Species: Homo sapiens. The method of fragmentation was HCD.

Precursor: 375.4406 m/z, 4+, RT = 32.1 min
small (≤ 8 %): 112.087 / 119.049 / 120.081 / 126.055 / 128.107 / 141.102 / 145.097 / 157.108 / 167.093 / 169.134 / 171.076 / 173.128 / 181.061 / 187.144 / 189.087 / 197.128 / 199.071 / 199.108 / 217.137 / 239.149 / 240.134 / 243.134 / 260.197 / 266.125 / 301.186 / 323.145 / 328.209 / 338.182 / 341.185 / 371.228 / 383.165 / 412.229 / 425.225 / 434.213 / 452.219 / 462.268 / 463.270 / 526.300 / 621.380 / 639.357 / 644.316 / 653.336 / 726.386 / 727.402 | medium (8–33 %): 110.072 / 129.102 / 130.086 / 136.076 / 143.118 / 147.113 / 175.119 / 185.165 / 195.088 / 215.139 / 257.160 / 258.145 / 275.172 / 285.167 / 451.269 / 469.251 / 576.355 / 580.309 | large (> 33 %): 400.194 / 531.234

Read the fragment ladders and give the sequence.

The precursor appears at m/z 375.4406 with charge 4+; its neutral mass is 1497.733 Da.

y ladder as read from the C-terminus, with water plus a proton (19.018) as the base:
y1 147.113: +128.095 = K
y2 275.172: +128.059 = Q
y3 412.229: +137.057 = H
y4 469.251: +57.022 = G
y6 639.357: +170.106 = possibly A + V, or G + L/I
y7 726.386: +87.029 = S
From the final y ion to the full peptide (MH+): 772.35 = a stretch that the mass alone does not identify

Series: b; read from: N-terminus; start: a proton (1.007):
b2 285.167: +284.160 = possibly Q + R
b3 400.194: +115.027 = D
b4 531.234: +131.040 = M
b5 644.316: +113.082 = L/I

Across the two ladders, b 644.316 to the complement of y 726.386: 129.05 = E

Combined: <284.160>DMLES<170.106>GHQK. These steps give only the mass of each gap. I and L are not distinguished.

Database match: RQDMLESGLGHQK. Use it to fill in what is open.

The gap of 284.160 is RQ, calculated 284.160.
The gap of 170.106 is GL, calculated 170.106.
Total: 1497.736 Da calculated, 1497.733 Da from the precursor.

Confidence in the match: almost certain, 99%
Fragment matches:
* 147.113 = y1
* 275.172 = y2
* 412.229 = y3
* 469.251 = y4
* 639.357 = y6
* 726.386 = y7
* 285.167 = b2
* 400.194 = b3
* 531.234 = b4
* 644.316 = b5
* 129.102 = y1-H2O
* 130.086 = y1-NH3
* 257.160 = y2-H2O
* 258.145 = y2-NH3
* 383.165 = b3-NH3
* 167.093 = internal GH-CO
* 195.088 = internal GH
* 215.139 = internal LE-CO
* 243.134 = internal LE
* 266.125 = internal HQ
* 323.145 = internal GHQ
* 110.072 = immonium H
* 112.087 = immonium R-NH3